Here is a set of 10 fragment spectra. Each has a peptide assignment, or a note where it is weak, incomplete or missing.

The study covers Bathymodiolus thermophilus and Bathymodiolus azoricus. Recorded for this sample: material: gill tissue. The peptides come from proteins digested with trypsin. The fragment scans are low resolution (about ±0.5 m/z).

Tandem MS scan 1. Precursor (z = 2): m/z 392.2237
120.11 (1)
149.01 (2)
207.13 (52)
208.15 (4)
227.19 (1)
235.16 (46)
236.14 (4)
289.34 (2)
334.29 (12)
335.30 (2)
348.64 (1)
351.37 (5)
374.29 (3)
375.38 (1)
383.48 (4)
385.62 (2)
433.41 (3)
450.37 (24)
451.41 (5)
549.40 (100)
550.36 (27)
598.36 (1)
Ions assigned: y3 +FGK 351.37, y4 +V 450.37, y5 +V 549.40, b2 +SF 235.16, b3 +V 334.29, a2 207.13, precursor-H2O++ 383.48, y4 M+1 451.41, y5 M+1 550.36
Call: SFVVFGK
Match probability: 0.60
Also possible: AYVVFGK [0.15]

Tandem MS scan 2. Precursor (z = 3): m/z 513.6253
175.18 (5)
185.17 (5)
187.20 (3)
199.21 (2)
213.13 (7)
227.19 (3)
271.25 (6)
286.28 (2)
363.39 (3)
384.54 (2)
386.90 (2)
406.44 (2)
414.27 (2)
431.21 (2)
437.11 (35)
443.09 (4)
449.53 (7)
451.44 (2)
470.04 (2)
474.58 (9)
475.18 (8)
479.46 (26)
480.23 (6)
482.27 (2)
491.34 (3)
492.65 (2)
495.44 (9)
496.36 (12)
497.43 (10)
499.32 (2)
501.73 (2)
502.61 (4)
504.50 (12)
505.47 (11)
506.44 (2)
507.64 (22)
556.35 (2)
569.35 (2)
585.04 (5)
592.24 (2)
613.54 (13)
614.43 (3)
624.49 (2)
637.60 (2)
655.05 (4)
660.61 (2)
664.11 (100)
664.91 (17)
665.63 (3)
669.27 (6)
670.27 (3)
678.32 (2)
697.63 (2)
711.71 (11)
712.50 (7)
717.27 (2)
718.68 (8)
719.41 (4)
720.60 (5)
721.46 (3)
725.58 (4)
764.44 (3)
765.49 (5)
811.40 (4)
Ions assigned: y11++ 585.04, y12++ +G 613.54, y13++ +T 664.11, y14++ +L 720.60, b2 +VL 213.13, y13-H2O+++ 437.11, a2 185.17, precursor-H2O+++ 507.64
Call: VLTGGVDANALQRPK
Match probability: 0.95
Elemental formula: C66H115N21O21; Monoisotopic mass: 1537.8576 Da; Bonds covered: 4 of 14; Stretches of unproven order: G5-K15

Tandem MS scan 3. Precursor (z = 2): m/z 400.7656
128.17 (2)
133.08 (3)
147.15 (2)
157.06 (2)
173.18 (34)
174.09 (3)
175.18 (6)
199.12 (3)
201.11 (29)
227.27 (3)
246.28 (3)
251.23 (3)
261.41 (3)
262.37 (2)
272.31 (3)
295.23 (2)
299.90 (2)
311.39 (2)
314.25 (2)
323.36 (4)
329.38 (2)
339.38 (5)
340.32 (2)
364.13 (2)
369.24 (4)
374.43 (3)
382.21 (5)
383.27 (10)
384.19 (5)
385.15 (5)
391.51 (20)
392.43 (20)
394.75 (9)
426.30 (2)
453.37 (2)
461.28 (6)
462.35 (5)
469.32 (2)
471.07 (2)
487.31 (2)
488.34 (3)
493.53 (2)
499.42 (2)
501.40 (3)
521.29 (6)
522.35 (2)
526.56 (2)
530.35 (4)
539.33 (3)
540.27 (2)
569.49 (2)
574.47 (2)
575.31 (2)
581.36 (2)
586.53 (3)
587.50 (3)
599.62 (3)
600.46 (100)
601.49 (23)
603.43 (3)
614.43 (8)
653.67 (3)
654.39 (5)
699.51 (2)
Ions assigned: nothing assigned
Call: unassigned

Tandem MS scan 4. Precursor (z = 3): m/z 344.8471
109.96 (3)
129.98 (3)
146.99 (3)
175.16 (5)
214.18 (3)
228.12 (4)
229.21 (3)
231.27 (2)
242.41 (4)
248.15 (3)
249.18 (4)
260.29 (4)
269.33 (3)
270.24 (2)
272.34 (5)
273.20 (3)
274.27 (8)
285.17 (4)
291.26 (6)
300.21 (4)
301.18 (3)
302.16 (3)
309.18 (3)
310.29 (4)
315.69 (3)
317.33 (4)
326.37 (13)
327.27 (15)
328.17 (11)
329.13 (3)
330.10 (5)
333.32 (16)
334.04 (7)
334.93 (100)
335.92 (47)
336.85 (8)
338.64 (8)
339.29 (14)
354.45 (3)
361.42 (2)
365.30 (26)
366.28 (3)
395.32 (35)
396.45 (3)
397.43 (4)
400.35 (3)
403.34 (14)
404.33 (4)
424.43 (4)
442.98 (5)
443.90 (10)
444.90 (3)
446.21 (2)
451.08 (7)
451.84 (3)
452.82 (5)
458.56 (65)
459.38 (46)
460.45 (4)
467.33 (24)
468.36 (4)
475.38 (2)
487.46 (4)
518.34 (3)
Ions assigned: y5++ 334.93, y6++ +H 403.34, y7++ +Q 467.33, b2 +VQ 228.12, b3 +H 365.30, b7++ 443.90, precursor-H2O+++ 339.29, b3 M+1 366.28
Call: VQHPFYNK
Match probability: 0.30

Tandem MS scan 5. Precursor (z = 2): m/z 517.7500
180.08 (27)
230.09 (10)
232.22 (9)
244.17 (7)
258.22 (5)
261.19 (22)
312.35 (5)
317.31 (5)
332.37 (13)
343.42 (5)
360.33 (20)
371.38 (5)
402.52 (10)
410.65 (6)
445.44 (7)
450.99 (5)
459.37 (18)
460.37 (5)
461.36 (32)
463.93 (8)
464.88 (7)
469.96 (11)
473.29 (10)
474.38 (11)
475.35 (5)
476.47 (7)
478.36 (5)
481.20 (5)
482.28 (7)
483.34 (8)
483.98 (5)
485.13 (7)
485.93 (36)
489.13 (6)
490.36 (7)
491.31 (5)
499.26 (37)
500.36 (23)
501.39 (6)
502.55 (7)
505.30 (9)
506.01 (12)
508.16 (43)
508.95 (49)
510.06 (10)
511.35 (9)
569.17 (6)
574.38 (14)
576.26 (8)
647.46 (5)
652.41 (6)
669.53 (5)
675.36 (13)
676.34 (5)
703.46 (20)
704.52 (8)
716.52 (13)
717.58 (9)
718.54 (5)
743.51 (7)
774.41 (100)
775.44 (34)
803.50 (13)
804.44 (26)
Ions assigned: nothing assigned
Call: no confident match

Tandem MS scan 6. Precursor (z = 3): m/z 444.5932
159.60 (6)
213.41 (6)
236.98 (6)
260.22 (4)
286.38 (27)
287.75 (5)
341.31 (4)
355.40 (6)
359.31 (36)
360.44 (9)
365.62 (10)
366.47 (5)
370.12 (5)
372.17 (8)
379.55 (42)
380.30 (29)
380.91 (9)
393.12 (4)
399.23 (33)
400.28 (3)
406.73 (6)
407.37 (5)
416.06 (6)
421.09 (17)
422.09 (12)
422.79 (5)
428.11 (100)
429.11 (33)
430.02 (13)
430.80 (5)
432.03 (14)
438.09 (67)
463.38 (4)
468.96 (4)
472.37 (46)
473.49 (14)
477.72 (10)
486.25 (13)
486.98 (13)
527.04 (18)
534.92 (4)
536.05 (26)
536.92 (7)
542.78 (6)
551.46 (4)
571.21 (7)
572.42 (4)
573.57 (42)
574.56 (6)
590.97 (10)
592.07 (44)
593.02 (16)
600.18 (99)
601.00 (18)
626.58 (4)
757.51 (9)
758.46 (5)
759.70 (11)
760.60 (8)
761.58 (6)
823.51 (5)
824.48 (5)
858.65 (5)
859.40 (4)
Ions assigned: nothing assigned
Call: unknown

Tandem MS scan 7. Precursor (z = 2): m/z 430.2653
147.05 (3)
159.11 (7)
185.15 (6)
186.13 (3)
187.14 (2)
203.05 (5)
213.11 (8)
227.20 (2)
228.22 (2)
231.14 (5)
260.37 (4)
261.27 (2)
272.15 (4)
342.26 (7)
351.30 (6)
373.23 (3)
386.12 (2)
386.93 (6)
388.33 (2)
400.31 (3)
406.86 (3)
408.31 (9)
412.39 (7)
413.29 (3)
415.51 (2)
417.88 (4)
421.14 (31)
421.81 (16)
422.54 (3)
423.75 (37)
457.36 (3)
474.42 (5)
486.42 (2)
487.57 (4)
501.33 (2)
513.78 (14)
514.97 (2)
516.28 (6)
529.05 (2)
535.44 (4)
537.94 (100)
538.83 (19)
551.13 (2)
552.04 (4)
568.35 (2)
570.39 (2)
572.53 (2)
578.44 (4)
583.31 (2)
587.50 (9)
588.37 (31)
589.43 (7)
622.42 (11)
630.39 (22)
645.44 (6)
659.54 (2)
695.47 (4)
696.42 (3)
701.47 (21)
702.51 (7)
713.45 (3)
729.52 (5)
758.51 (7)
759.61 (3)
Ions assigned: y1 +K 147.05, y2 +L 260.37, y3 +L 373.23, y4 +T 474.42, y5 +N 588.37, y6 +I 701.47, y7 +G 758.51, b2 +TG 159.11, b3 +I 272.15, b4 +N 386.12, b7 +TLL 713.45, y4-NH3 457.36, y5-H2O 570.39, b6-NH3 583.31, b7-H2O 695.47, precursor-H2O++ 421.14, y5 M+1 589.43, y6 M+1 702.51, y7 M+1 759.61
Call: TGINTLLK
Match probability: 0.98
Elemental formula: C38H70N10O12; Monoisotopic mass: 858.5175 Da; Bonds covered: 7 of 7; Stretches of unproven order: none

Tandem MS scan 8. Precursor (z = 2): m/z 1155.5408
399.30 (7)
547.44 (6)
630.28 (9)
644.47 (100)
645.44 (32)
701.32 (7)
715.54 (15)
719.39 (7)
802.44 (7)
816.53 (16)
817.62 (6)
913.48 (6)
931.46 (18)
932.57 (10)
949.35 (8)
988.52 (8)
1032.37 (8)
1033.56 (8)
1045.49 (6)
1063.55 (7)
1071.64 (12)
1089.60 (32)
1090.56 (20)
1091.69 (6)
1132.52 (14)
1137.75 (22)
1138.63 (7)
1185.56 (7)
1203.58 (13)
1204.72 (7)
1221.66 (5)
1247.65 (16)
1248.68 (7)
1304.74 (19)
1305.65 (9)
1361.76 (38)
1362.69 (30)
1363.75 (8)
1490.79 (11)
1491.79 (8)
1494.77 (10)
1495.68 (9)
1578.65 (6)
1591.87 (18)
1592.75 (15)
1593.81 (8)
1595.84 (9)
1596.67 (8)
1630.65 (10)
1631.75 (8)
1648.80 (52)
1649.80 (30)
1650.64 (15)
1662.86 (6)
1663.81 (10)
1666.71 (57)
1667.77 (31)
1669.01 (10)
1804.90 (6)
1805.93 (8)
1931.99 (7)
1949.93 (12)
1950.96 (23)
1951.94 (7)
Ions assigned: nothing assigned
Call: unidentified

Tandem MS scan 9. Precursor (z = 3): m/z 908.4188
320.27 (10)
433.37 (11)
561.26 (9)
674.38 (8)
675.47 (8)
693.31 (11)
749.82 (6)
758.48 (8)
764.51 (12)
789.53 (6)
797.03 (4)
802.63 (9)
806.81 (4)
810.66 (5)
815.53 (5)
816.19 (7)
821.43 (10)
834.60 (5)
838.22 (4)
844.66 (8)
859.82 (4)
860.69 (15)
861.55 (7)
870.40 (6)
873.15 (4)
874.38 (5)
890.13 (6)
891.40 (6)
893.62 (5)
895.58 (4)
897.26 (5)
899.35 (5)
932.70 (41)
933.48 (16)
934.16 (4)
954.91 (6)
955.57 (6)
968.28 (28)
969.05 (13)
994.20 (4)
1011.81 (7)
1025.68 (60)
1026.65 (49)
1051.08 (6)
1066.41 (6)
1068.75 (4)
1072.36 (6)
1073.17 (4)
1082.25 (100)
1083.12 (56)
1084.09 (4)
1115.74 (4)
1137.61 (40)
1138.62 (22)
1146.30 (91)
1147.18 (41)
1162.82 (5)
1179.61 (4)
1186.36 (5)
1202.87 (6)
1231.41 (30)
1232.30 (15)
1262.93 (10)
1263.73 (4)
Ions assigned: nothing assigned
Call: unidentified

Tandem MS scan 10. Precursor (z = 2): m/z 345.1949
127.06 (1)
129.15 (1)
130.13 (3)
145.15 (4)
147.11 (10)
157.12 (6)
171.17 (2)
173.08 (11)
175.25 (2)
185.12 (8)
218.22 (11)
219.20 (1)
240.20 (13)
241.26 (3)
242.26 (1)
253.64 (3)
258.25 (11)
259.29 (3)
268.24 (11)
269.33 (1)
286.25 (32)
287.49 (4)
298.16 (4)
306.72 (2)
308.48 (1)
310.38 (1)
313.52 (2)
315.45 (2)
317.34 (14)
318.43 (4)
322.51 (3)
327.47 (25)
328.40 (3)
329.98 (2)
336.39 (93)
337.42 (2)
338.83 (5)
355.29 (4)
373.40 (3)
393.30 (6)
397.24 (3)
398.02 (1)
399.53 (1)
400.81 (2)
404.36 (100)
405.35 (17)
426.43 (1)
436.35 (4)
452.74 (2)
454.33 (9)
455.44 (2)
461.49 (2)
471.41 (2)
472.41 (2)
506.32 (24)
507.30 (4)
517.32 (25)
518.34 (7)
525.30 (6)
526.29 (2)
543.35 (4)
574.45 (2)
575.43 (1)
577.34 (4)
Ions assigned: y1 +K 147.11, y2 +A 218.22, y3 +V 317.34, y4 +S 404.36, y5 +L 517.32, b2 +DG 173.08, b3 +L 286.25, b6 +SVA 543.35, y1-NH3 130.13, b3-H2O 268.24, b4-H2O 355.29, b5-H2O 454.33, b6-H2O 525.30, a2 145.15, a3 258.25, precursor-H2O++ 336.39, y4 M+1 405.35, b5-H2O M+1 455.44, y5 M+1 518.34, b6-H2O M+1 526.29
Call: DGLSVAK
Match probability: 0.95
Elemental formula: C29H52N8O11; Monoisotopic mass: 688.3756 Da; Bonds covered: 5 of 6; Stretches of unproven order: D1-G2